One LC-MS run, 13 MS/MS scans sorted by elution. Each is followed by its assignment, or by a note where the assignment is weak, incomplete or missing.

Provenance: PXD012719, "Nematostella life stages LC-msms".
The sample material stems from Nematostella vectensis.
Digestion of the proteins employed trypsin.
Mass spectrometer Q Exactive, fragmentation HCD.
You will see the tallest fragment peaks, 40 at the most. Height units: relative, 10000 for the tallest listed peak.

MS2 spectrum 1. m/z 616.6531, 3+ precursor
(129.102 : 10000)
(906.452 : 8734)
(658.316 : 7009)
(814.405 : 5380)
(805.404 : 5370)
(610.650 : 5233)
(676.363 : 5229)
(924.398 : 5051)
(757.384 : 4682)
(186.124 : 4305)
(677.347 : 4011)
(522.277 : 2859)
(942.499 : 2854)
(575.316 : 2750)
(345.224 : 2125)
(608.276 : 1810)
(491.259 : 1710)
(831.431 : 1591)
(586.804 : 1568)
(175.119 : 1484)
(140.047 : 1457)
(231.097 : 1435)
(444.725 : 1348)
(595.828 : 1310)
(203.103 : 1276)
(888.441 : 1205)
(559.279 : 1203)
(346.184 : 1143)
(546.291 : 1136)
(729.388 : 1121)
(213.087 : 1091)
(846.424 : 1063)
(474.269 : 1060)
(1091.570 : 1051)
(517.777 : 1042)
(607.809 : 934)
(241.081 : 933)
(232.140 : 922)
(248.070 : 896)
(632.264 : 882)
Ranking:
#1 RPSTSEVGKTETTEIGR (0.99)
Organism: Nematostella vectensis
Order taken from the database: P2-E6
Ions assigned: 175.119 (y1); 232.140 (y2); 345.224 (y3); 474.269 (y4); 575.316 (y5); 676.363 (y6); 805.404 (y7); 906.452 (y8); 517.777 (y9++); 1091.570 (y10); 546.291 (y10++); 595.828 (y11++); 846.424 (y16++); 658.316 (b6); 757.384 (b7); 814.405 (b8); 942.499 (b9); 522.277 (b10++); 586.804 (b11++); 888.441 (y8-H2O); 444.725 (y8-H2O++); 729.388 (a7); 610.650 (precursor-H2O+++); 186.124 (int(GK)); 203.103 (int(TT)); 213.087 (int(TE-H2O)); 231.097 (int(TE))

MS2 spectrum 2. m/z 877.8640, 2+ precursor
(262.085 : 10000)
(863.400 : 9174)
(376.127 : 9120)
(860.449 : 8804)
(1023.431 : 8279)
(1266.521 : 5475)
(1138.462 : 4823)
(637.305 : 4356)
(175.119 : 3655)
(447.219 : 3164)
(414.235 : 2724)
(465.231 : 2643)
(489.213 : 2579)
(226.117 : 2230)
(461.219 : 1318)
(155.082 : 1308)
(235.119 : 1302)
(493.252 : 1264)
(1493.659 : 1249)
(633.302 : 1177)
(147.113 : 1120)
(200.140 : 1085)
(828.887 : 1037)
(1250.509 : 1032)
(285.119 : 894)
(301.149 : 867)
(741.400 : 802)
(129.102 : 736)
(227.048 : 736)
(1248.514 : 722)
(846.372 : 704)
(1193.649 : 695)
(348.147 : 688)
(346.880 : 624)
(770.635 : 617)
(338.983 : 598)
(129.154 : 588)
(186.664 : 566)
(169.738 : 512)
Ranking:
#1 TC(+57.02)NIQDC(+57.02)PEGSGNFR (0.99)
Organism: Nematostella vectensis
Order taken from the database: T1-C2, P8-E9, G10-S11, G12-F14
Ions assigned: 175.119 (y1); 493.252 (y4); 637.305 (y6); 863.400 (y8); 1023.431 (y9); 1138.462 (y10); 1266.521 (y11); 1493.659 (y13); 262.085 (b2); 376.127 (b3); 489.213 (b4); 846.372 (y8-NH3); 1248.514 (y11-H2O); 461.219 (a4)

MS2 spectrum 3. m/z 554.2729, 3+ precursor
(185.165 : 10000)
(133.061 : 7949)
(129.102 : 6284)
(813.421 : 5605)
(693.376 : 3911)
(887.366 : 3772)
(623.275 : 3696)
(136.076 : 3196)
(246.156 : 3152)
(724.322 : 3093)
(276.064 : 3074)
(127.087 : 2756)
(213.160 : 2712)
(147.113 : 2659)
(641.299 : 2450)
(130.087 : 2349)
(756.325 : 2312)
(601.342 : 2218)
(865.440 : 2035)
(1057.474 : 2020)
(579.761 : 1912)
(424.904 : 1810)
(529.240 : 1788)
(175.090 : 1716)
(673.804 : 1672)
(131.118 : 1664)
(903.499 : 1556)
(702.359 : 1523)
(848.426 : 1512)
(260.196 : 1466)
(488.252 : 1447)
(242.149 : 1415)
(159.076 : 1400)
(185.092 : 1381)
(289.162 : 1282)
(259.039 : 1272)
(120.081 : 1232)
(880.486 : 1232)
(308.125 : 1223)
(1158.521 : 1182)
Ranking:
#1 DC(+57.02)PTGHLTVEEFKK (0.60)
Ions assigned: 147.113 (y1); 880.486 (y7); 693.376 (y12++); 276.064 (b2); 129.102 (y1-H2O); 130.087 (y1-NH3); 120.081 (imm. F)

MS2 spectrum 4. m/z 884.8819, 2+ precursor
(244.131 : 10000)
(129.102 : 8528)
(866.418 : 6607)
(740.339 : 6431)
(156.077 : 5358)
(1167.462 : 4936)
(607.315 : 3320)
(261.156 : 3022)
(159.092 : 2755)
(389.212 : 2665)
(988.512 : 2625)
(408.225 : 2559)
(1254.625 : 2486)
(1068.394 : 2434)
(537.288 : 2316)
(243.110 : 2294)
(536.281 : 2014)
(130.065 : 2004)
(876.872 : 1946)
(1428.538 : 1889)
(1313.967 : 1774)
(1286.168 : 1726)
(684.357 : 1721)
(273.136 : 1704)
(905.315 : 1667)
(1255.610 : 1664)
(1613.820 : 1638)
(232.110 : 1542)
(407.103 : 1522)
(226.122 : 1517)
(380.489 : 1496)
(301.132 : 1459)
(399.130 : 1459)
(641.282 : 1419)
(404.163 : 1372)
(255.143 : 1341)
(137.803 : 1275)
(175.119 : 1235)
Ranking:
#1 WNDKNMDEEAQFNK (0.90)
Organism: Nematostella vectensis
Order taken from the database: W1-N2, D3-E9, N13-K14
Ions assigned: 261.156 (y2); 408.225 (y3); 536.281 (y4); 607.315 (y5); 301.132 (b2); 129.102 (y1-H2O); 244.131 (y2-NH3); 399.130 (b3-NH3); 273.136 (a2); 159.092 (imm. W)

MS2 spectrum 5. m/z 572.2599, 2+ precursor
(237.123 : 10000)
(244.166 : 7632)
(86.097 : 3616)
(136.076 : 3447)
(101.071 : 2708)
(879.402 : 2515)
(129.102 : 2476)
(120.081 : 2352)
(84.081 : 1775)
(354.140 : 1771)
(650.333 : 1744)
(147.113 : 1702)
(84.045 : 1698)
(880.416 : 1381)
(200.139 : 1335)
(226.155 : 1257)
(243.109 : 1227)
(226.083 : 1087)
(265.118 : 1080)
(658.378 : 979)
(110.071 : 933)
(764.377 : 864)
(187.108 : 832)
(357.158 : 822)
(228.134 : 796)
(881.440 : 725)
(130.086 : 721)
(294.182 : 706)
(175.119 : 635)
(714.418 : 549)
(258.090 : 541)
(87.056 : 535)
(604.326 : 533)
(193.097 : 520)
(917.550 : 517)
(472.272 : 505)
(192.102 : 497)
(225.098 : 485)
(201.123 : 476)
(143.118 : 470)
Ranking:
#1 TYDNPC(+57.02)VFK (0.99)
Organism: Nematostella vectensis
Order taken from the database: T1-Y2, P5-V7
Ions assigned: 147.113 (y1); 294.182 (y2); 650.333 (y5); 764.377 (y6); 879.402 (y7); 265.118 (b2); 129.102 (y1-H2O); 130.086 (y1-NH3); 237.123 (a2); 357.158 (int(PC(+57.02)V)); 84.081 (imm. K-NH3); 87.056 (imm. N); 120.081 (imm. F); 136.076 (imm. Y)

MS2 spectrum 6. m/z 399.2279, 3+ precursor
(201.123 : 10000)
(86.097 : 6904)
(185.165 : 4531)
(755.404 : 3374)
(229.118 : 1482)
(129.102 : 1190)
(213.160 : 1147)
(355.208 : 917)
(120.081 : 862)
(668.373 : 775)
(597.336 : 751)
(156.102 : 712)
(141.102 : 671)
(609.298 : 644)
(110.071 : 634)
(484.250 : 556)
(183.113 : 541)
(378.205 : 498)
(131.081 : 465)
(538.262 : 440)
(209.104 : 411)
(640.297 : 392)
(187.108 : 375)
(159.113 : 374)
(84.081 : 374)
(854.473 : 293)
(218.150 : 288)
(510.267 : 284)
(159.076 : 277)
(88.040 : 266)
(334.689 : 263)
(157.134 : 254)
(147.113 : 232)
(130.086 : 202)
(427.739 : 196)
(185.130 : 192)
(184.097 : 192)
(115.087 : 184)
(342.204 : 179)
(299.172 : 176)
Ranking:
#1 DILVSALEHAK (0.99)
Organism: Nematostella vectensis
Order taken from the database: D1-I2
Ions assigned: 147.113 (y1); 218.150 (y2); 355.208 (y3); 484.250 (y4); 597.336 (y5); 299.172 (y5++); 668.373 (y6); 334.689 (y6++); 755.404 (y7); 378.205 (y7++); 854.473 (y8); 427.739 (y8++); 229.118 (b2); 342.204 (b3); 129.102 (y1-H2O); 130.086 (y1-NH3); 88.040 (a1); 201.123 (a2); 131.081 (int(SA-CO)); 157.134 (int(AL-CO)); 159.076 (int(SA)); 159.113 (int(VS-CO)); 185.130 (int(AL)); 185.165 (int(LV-CO)); 187.108 (int(VS)); 209.104 (int(HA)); 213.160 (int(LV)); 84.081 (imm. K-NH3); 86.097 (imm. L/I); 110.071 (imm. H)

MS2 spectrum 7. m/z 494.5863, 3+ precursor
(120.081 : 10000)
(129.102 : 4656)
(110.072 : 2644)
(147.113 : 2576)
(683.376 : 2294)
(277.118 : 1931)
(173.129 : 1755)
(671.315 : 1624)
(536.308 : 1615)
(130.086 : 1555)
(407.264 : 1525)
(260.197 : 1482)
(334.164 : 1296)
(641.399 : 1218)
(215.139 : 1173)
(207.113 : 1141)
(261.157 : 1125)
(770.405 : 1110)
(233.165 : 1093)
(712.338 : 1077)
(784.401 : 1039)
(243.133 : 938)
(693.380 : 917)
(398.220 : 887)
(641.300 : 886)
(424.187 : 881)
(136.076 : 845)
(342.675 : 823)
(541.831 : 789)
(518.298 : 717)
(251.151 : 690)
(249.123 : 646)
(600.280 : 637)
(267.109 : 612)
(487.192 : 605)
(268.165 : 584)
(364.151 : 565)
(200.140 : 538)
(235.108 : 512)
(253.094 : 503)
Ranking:
#1 FLHENASFEFLK (0.99)
Organism: Nematostella vectensis
Order taken from the database: F1-L2, E4-N5
Ions assigned: 147.113 (y1); 260.197 (y2); 407.264 (y3); 536.308 (y4); 683.376 (y5); 770.405 (y6); 261.157 (b2); 398.220 (b3); 641.300 (b5); 712.338 (b6); 129.102 (y1-H2O); 130.086 (y1-NH3); 518.298 (y4-H2O); 233.165 (a2); 249.123 (int(FE-CO)); 251.151 (int(LH)); 267.109 (int(HE)); 277.118 (int(FE)); 364.151 (int(SFE)); 424.187 (int(FEF)); 110.072 (imm. H); 120.081 (imm. F)
Likely co-fragmented peptide: YAHDIALIELAKPAVINK, 4+, precursor 495.54. Ions: 235.108 (b2); 487.192 (b4); 600.280 (b5); 641.399 (y6); 671.315 (b6); 784.401 (b7)

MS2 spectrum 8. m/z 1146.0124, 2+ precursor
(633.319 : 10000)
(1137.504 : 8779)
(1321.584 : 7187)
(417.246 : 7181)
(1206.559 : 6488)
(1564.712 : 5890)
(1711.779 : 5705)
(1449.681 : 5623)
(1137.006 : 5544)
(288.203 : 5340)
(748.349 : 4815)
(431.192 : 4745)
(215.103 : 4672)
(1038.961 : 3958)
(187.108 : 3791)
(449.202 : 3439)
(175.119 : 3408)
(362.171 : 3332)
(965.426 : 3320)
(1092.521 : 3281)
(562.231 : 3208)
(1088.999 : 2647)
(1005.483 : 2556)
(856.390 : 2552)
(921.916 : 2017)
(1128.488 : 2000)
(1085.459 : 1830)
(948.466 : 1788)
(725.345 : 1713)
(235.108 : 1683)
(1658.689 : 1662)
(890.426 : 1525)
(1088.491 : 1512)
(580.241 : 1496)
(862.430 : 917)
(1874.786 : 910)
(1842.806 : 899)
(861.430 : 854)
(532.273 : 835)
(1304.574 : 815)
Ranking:
#1 DVFSMFDKDNSGSIDTDELR (0.99)
Organism: Nematostella vectensis
Order taken from the database: none
Ions assigned: 175.119 (y1); 288.203 (y2); 417.246 (y3); 532.273 (y4); 633.319 (y5); 748.349 (y6); 861.430 (y7); 948.466 (y8); 1005.483 (y9); 1092.521 (y10); 1206.559 (y11); 1321.584 (y12); 1449.681 (y13); 725.345 (y13++); 1564.712 (y14); 1711.779 (y15); 856.390 (y15++); 1842.806 (y16); 921.916 (y16++); 965.426 (y17++); 1038.961 (y18++); 1088.491 (y19++); 215.103 (b2); 362.171 (b3); 449.202 (b4); 580.241 (b5); 1085.459 (b9); 1658.689 (b15); 1874.786 (b17); 431.192 (b4-H2O); 562.231 (b5-H2O); 187.108 (a2); 1137.006 (precursor-H2O++); 1137.504 (precursor-NH3++); 235.108 (int(FS)); 862.430 (y7 isotope); 1088.999 (y19++ isotope)

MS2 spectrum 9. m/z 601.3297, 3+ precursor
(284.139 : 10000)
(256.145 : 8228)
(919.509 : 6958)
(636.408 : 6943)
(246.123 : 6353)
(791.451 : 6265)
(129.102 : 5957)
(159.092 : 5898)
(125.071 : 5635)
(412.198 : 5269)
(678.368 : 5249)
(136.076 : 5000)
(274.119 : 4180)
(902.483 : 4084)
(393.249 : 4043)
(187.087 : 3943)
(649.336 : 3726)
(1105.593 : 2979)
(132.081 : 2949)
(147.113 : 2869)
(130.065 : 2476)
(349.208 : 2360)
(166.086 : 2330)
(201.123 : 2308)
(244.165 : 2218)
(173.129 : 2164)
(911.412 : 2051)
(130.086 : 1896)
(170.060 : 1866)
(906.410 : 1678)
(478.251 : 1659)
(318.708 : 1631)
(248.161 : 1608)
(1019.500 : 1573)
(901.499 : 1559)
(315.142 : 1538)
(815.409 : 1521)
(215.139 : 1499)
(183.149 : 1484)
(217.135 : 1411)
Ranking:
#1 KEFPFPC(+57.02)LFPPVVPK (0.90)
Order taken from the database: K1-F5, P6-C7, P10-V13
Ions assigned: 147.113 (y1); 244.165 (y2); 636.408 (y6); 318.708 (y6++); 649.336 (b5); 906.410 (b7); 1019.500 (b8); 129.102 (y1-H2O); 130.086 (y1-NH3)

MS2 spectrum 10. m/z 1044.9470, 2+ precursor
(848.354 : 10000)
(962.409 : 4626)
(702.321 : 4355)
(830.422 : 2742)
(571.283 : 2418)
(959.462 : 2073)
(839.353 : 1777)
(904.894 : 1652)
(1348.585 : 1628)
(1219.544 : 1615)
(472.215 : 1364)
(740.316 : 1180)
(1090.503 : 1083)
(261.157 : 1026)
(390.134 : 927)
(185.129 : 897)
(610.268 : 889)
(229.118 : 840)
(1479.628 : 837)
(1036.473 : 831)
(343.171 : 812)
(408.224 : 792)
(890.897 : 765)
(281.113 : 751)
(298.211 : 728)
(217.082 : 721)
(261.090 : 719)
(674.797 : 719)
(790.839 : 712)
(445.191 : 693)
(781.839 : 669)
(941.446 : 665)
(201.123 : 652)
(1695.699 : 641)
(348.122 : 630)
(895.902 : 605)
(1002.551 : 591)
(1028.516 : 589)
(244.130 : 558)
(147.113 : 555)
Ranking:
#1 ARDEVMKEMEEMTDIDF (0.99)
Organism: Nematostella vectensis
Order taken from the database: A1-D3
Ions assigned: 281.113 (y2); 610.268 (y5); 343.171 (b3); 472.215 (b4); 571.283 (b5); 702.321 (b6); 830.422 (b7); 959.462 (b8); 1090.503 (b9); 1219.544 (b10); 1348.585 (b11); 674.797 (b11++); 1479.628 (b12); 740.316 (b12++); 790.839 (b13++); 1695.699 (b14); 848.354 (b14++); 904.894 (b15++); 962.409 (b16++); 941.446 (b8-H2O); 781.839 (b13-H2O++); 839.353 (b14-H2O++); 201.123 (int(EV-CO)); 217.082 (int(TD)); 229.118 (int(EV)); 261.090 (int(EM)); 348.122 (int(MTD)); 390.134 (int(EME)); 445.191 (int(TDID))

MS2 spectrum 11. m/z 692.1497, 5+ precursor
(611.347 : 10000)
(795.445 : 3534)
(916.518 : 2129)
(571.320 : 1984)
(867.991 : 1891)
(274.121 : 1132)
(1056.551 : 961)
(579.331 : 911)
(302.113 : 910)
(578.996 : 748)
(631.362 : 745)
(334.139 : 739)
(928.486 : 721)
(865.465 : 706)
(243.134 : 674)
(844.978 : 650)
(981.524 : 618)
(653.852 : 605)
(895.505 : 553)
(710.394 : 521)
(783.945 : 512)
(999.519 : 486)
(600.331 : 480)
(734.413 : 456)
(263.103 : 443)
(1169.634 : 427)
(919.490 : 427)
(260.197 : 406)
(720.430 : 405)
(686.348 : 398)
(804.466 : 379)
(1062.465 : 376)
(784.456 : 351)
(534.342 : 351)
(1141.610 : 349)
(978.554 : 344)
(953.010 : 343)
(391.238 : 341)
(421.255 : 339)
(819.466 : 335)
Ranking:
#1 AFDWFLEHAYNTGDTVGILHIHDLSNVMIK (0.90)
Organism: Nematostella vectensis
Order taken from the database: A1-D3, W4-T12, G17-I18, L24-V27, I29-K30
Ions assigned: 260.197 (y2); 391.238 (y3); 804.466 (y7); 919.490 (y8); 1056.551 (y9); 1169.634 (y10); 653.852 (y11++); 710.394 (y12++); 795.445 (y14++); 844.978 (y15++); 895.505 (y16++); 953.010 (y17++); 981.524 (y18++); 334.139 (b3); 421.255 (int(GILH))
Likely co-fragmented peptide: ELPPAVELLLAGGKDPLADR, 3+, precursor 692.06. Ions: 243.134 (b2); 571.320 (y5); 686.348 (y6); 928.486 (y9); 999.519 (y10)

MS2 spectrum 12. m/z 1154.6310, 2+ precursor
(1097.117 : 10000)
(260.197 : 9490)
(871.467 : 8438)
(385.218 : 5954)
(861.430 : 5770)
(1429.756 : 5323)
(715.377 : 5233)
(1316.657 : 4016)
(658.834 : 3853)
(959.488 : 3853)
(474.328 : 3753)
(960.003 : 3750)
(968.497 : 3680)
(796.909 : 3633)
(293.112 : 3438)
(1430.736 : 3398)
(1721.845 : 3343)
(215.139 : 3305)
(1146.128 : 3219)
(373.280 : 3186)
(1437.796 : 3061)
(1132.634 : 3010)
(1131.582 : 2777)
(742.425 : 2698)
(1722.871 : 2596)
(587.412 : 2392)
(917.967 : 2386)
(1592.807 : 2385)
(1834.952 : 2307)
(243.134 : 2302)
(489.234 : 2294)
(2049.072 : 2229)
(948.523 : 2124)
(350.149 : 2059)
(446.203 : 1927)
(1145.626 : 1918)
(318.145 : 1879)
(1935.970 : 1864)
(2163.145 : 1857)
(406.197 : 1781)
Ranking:
#1 DLRPIFEPYGQIYELTILK (0.99)
Order taken from the database: L2-R3, P4-F6, P8-Y9, G10-Q11, L18-K19
Ions assigned: 260.197 (y2); 373.280 (y3); 474.328 (y4); 587.412 (y5); 1437.796 (y12); 1097.117 (y18++); 385.218 (b3); 742.425 (b6); 871.467 (b7); 1131.582 (b9); 1316.657 (b11); 658.834 (b11++); 1429.756 (b12); 715.377 (b12++); 1592.807 (b13); 796.909 (b13++); 1721.845 (b14); 861.430 (b14++); 1834.952 (b15); 917.967 (b15++); 1935.970 (b16); 968.497 (b16++); 2049.072 (b17); 959.488 (b16-H2O++); 1145.626 (precursor-H2O++); 1146.128 (precursor-NH3++); 215.139 (int(LT)); 243.134 (int(EL)); 293.112 (int(YE)); 318.145 (int(PYG)); 406.197 (int(IYE)); 446.203 (int(PYGQ))

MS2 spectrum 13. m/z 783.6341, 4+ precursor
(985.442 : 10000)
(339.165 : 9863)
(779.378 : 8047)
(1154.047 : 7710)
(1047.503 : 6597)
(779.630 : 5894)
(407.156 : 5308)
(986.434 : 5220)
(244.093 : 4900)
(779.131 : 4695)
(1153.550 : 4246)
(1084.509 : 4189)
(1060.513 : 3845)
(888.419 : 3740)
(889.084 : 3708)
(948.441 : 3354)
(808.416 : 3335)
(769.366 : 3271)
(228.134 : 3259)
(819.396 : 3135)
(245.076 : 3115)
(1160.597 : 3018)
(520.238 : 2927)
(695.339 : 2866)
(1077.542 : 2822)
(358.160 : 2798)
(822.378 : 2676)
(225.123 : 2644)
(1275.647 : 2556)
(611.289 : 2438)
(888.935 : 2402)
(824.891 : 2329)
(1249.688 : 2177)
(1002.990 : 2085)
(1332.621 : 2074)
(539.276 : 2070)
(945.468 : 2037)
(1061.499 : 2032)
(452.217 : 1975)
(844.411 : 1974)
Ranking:
#1 QINLDEIWDDLKEGIQHVYNQQSMSK (0.90)
Organism: Nematostella vectensis
Order taken from the database: Q1-L4, D5-I7, D10-L11, E13-Q16, N20-Q22, S23-K26
Ions assigned: 452.217 (y4); 822.378 (y7); 985.442 (y8); 1084.509 (y9); 611.289 (y10++); 824.891 (y14++); 888.935 (y15++); 1002.990 (y17++); 1060.513 (y18++); 1153.550 (y19++); 769.366 (y19+++); 888.419 (y22+++); 225.123 (b2-NH3); 339.165 (b3-NH3); 695.339 (b6-H2O); 808.416 (b7-H2O); 779.131 (precursor-H2O++++); 779.378 (precursor-NH3++++); 228.134 (int(IN)); 245.076 (int(DE)); 358.160 (int(LDE)); 779.630 (precursor-NH3++++ isotope); 1154.047 (y19++ isotope)